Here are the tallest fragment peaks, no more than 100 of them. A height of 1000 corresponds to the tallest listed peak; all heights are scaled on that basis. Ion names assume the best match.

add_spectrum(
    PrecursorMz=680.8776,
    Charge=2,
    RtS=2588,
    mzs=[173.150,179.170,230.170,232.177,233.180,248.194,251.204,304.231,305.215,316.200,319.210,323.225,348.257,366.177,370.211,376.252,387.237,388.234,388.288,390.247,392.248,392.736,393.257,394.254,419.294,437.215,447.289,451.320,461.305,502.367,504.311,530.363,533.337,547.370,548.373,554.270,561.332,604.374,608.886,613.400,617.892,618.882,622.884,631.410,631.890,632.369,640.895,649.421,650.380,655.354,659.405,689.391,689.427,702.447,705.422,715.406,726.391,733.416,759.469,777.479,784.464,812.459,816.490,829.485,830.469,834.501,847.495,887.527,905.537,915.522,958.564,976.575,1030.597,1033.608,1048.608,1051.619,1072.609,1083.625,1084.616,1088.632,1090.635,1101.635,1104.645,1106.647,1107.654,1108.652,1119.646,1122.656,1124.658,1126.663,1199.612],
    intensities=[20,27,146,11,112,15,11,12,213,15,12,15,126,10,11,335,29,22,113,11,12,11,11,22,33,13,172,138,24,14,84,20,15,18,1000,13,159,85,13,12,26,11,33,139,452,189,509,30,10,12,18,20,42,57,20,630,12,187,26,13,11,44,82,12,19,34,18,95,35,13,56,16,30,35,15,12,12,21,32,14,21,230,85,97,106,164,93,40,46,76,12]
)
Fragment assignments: 451.320: y1 +K(tmtpro), 548.373: y2 +P, 376.252: b1 +(tmtpro)-A, 447.289: b2 +A, 504.311: b3 +G, 561.332: b4 +G, 632.369: b5 +A, 530.363: y2-H2O, 631.410: y3-H3PO4, 702.447: y4-H3PO4, 759.469: y5-H3PO4, 816.490: y6-H3PO4, 887.527: y7-H3PO4, 715.406: b6-H3PO4, 812.459: b7-H3PO4, 348.257: a1, 419.294: a2, 533.337: a4, 604.374: a5, 631.890: precursor-H3PO4++, 305.215: intact tag
Plausible peptides:
1. (tmtpro)-AAGGAT(ph)PK(tmtpro) - 99%
Modifications: a TMTpro tag on the N-terminus, phosphorylation on T6 and a TMTpro tag on K8; Theoretical neutral mass: 1359.7409 Da; Matched intensity: 57%; Backbone bonds with an ion: 7 of 7; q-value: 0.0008; Protein: Histone H1.2 (H1-2, P16403); Location: 141-148; Taxon: Homo sapiens

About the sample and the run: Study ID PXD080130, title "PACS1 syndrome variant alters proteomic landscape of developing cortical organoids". Sample organism: Homo sapiens. Peptides were generated by digestion with trypsin. How were the spectra acquired? On Orbitrap Fusion Lumos, using HCD.